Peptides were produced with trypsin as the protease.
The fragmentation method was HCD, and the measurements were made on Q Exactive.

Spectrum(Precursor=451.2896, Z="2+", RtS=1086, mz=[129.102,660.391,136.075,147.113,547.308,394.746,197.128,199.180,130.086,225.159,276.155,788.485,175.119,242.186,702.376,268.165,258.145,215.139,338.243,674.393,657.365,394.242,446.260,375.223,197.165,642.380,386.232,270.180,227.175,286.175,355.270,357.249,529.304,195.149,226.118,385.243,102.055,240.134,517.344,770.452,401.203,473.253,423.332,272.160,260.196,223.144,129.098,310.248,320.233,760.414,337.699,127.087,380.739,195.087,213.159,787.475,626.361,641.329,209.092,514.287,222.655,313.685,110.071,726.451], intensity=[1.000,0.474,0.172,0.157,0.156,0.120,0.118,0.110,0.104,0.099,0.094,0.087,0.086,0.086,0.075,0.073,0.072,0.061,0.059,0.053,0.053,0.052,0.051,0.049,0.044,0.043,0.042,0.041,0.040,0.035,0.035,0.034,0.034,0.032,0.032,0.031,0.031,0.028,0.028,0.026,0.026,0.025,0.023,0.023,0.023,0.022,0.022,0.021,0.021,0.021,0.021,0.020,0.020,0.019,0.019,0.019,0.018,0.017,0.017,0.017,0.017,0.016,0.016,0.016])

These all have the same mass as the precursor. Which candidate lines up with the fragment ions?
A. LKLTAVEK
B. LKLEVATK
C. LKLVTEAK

LKLTAVEK, candidate A.

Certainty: secure, 99%
Peak labels: 102.06 [imm(E)]; 129.10 [y1-H2O]; 130.09 [y1-NH3]; 147.11 [y1]; 225.16 [b2-NH3]; 242.19 [b2]; 258.15 [y2-H2O]; 268.17 [int(LTA-H2O)]; 272.16 [int(TAV)]; 276.16 [y2]; 286.18 [int(LTA)]; 338.24 [b3-NH3]; 355.27 [b3]; 375.22 [y3]; 385.24 [int(LTAV)]; 386.23 [y7-NH3 2+]; 394.75 [y7 2+]; 401.20 [int(TAVE)]; 446.26 [y4]; 547.31 [y5]; 642.38 [y6-H2O]; 660.39 [y6]; 788.49 [y7]